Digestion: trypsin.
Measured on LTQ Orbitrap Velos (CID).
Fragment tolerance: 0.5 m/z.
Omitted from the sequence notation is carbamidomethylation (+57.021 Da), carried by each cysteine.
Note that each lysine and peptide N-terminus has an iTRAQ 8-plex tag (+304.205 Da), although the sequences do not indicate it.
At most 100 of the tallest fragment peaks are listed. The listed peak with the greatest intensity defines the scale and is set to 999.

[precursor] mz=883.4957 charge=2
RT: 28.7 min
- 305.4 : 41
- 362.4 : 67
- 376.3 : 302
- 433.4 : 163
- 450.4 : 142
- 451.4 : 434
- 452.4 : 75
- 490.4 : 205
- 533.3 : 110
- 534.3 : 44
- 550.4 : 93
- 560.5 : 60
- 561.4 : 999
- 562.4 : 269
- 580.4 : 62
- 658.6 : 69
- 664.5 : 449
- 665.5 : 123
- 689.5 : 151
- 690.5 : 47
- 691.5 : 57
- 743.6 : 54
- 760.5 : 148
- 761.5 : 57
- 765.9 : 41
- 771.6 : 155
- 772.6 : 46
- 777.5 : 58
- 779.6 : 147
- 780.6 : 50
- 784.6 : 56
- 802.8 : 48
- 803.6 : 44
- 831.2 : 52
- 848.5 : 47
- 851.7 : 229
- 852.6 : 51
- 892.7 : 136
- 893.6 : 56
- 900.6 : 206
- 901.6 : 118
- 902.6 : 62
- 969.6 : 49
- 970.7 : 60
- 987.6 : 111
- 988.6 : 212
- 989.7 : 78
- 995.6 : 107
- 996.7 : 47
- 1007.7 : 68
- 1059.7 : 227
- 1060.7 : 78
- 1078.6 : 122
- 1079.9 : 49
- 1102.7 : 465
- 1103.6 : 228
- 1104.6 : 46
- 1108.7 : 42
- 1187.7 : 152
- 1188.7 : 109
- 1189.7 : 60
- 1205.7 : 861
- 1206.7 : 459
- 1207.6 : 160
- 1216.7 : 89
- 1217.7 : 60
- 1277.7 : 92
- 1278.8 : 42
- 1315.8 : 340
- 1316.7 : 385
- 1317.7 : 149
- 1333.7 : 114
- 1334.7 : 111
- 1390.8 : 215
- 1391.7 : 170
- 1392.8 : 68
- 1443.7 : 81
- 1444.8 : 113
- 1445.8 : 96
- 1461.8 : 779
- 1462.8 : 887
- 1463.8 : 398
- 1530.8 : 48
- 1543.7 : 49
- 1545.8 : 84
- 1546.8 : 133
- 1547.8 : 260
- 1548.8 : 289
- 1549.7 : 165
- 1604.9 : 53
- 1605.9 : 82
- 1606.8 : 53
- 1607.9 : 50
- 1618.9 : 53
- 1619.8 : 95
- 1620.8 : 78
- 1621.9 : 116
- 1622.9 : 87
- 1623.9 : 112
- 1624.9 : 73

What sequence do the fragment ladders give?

With m/z 883.4957 and charge 2+, the precursor has a neutral mass of 1764.977 Da.

y ions, from the C-terminus, starting at water plus a proton (19.018):
y1 451.4: +432.4 = K(+304.21)
y2 550.4: +99.0 = V
y3 664.5: +114.1 = N
y4 779.6: +115.1 = D
y6 995.6: +216.0 = a gap consistent with D + T, or E + S
y7 1108.7: +113.1 = L/I
y8 1205.7: +97.0 = P
y9 1333.7: +128.0 = Q
y10 1390.8: +57.1 = G
Difference between MH+ and the last y ion: 375.2 = A with the terminal +304.21

In the b series, reading runs from the N-terminus and begins at a proton (1.007):
b1 376.3: +375.3 = A with the terminal +304.21
b2 433.4: +57.1 = G
b3 561.4: +128.0 = Q
b5 771.6: +210.2 = a gap consistent with L/I + P
b6 900.6: +129.0 = E
b7 987.6: +87.0 = S
b8 1102.7: +115.1 = D
b9 1216.7: +114.0 = N
b10 1315.8: +99.1 = V
Step from the last b ion to MH+ less water: 432.2 = K(+304.21)

With a calculated mass of 1764.983 Da, AGQPLESDNVK is the matched peptide. The steps do not tell L from I, so the letters chosen there are not shown by the ladders.

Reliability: 99%
Peaks accounted for: 376.3 -> b1; 433.4 -> b2; 451.4 -> y1; 452.4 -> y1 M+1; 533.3 -> a3; 550.4 -> y2; 561.4 -> b3; 562.4 -> b3 M+1; 664.5 -> y3; 665.5 -> y3 M+1; 743.6 -> a5; 771.6 -> b5; 772.6 -> b5 M+1; 779.6 -> y4; 780.6 -> y4 M+1; 848.5 -> y5-18; 900.6 -> b6; 901.6 -> b6 M+1; 969.6 -> b7-18; 970.7 -> b7-17; 987.6 -> b7; 995.6 -> y6; 996.7 -> y6 M+1; 1102.7 -> b8; 1103.6 -> b8 M+1; 1108.7 -> y7; 1187.7 -> y8-18; 1188.7 -> y8-18 M+1; 1205.7 -> y8; 1206.7 -> y8 M+1; 1216.7 -> b9; 1217.7 -> b9 M+1; 1315.8 -> b10; 1333.7 -> y9; 1334.7 -> y9 M+1; 1390.8 -> y10; 1391.7 -> y10 M+1